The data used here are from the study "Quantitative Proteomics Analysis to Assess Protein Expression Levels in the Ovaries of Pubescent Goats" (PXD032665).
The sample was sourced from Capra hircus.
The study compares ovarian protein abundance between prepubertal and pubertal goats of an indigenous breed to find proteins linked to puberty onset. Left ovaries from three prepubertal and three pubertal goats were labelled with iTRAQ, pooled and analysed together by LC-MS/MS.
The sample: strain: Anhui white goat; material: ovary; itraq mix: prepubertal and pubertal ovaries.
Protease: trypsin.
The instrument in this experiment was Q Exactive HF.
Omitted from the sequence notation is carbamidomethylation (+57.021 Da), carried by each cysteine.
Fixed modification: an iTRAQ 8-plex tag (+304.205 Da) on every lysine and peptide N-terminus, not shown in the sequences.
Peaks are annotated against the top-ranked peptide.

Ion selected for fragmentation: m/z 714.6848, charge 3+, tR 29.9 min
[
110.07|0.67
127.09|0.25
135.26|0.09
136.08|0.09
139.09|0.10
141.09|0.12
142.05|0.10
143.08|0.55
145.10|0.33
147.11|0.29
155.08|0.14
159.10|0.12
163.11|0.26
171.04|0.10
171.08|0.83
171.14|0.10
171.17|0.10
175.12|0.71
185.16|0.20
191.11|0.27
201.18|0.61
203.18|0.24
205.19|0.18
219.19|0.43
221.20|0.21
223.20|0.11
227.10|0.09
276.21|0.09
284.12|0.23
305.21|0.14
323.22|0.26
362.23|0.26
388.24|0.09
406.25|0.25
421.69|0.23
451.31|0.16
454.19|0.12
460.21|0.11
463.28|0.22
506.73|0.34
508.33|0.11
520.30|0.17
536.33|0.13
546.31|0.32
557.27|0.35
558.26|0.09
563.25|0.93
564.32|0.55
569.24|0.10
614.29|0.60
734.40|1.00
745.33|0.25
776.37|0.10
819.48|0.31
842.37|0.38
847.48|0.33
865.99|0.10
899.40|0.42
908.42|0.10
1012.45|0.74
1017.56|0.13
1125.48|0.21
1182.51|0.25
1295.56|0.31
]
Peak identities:
* 175.12 = y1
* 460.21 = y4
* 557.27 = y5
* 614.29 = y6
* 745.33 = y7
* 842.37 = y8
* 421.69 = y8(2+)
* 899.40 = y9
* 1012.45 = y10
* 506.73 = y10(2+)
* 1125.48 = y11
* 563.25 = y11(2+)
* 1182.51 = y12
* 1295.56 = y13
* 406.25 = b1
* 463.28 = b2
* 564.32 = b3
* 734.40 = b5
* 847.48 = b6
* 1017.56 = b8
* 546.31 = b3-H2O
* 536.33 = a3
* 819.48 = a6
* 127.09 = GP-CO internal
* 143.08 = P[Oxidation]G-CO internal
* 155.08 = GP internal
* 171.08 = P[Oxidation]G internal
* 227.10 = P[Oxidation]P[Oxidation] internal
* 284.12 = P[Oxidation]GP[Oxidation] internal
* 454.19 = P[Oxidation]GP[Oxidation]P[Oxidation]G internal
* 569.24 = P[Oxidation]P[Oxidation]GPMG internal
* 305.21 = intact tag
Peptide: TGTP[Oxidation]GLP[Oxidation]GP[Oxidation]P[Oxidation]GPMGPP[Oxidation]GDR
Estimated confidence: 0.75
Could also be: anything else 0.25
Observed mass: 2141.033 Da